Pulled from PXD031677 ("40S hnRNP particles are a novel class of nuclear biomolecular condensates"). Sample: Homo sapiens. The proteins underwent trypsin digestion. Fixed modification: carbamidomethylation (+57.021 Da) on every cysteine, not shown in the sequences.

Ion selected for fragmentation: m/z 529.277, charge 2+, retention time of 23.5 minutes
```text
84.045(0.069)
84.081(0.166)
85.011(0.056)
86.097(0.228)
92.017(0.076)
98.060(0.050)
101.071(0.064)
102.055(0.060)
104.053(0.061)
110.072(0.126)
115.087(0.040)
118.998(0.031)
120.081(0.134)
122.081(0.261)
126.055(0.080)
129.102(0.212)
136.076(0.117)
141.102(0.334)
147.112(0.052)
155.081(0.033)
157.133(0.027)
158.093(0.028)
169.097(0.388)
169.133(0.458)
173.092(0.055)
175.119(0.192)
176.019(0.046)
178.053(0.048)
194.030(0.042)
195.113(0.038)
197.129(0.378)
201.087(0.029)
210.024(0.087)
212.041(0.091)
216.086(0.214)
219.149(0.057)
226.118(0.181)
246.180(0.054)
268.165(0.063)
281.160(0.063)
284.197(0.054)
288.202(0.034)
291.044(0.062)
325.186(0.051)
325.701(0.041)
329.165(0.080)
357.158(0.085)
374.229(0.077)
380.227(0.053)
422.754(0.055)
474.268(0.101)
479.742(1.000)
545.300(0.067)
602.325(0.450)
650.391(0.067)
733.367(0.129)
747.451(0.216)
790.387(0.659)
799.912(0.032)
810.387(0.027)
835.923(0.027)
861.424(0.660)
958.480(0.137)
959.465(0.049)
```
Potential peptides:
- VPAGMGAGLER (prob. 99%)
Theoretical neutral mass: 1056.5386 Da; Share of listed intensity explained: 64%; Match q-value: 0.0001; Taxon: Homo sapiens; Residues whose order the peaks leave open: G8-E10
Fragment annotation: 84.045 (immonium E-H2O) | 86.097 (immonium L/I) | 102.055 (immonium E) | 104.053 (immonium M) | 141.102 (PA-CO internal) | 158.093 (y1-NH3) | 169.097 (PA internal) | 169.133 (a2) | 175.119 (y1) | 197.129 (b2) | 226.118 (PAG internal) | 268.165 (b3) | 325.186 (b4) | 357.158 (PAGM internal) | 474.268 (y4) | 479.742 (y10^2) | 545.300 (y5) | 602.325 (y6) | 733.367 (y7) | 790.387 (y8) | 861.424 (y9) | 958.480 (y10)